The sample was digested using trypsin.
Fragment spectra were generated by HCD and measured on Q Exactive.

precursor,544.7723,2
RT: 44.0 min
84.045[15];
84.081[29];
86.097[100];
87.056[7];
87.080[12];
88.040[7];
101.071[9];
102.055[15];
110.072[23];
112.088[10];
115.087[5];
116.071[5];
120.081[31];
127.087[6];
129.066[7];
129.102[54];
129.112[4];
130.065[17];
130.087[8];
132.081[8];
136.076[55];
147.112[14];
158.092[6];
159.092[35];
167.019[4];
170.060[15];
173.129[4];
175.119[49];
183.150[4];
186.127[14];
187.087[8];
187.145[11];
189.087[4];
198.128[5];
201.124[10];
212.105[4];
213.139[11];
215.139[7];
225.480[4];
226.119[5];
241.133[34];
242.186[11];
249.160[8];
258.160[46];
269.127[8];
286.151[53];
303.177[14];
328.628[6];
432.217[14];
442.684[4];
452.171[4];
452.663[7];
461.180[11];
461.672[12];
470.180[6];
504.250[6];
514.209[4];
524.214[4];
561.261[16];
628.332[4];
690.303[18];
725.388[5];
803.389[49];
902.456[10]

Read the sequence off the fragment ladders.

The precursor ion at m/z 544.7723 carries charge 2+, so its neutral mass is 1087.530 Da.

Starting from water plus a proton (19.018), the y series reads from the C-terminus:
y1 175.119: +156.101 = R
y(n) 303.177: +128.058 = a gap consistent with Q, or A + G
y(n) 432.217: +129.040 = E
y(n) 561.261: +129.044 = E
y(n) 690.303: +129.042 = E
y(n) 803.389: +113.086 = L/I
y(n) 902.456: +99.067 = V
Whole peptide (MH+) minus the last y ion: 186.08 = W

That gives WVLEEE{128.058}R; these steps do not settle the rest. L = Leu or Ile.

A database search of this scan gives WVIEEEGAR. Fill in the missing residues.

- GA: calculated 128.059, observed 128.058
Calculated mass 1087.530 Da; observed 1087.530 Da.

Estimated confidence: 99%
Marked peaks: {"y1 +R": 175.12, "y3 +GA": 303.18, "y4 +E": 432.22, "y5 +E": 561.26, "y6 +E": 690.30, "y7 +I": 803.39, "y8 +V": 902.46, "b2 +WV": 286.15, "y1-NH3": 158.09, "a2": 258.16, "int(GA-CO)": 101.07, "int(GA)": 129.07, "imm E-H2O": 84.05, "imm L/I": 86.10, "imm E": 102.06, "imm R-NH3": 112.09, "imm R": 129.11, "imm W": 159.09}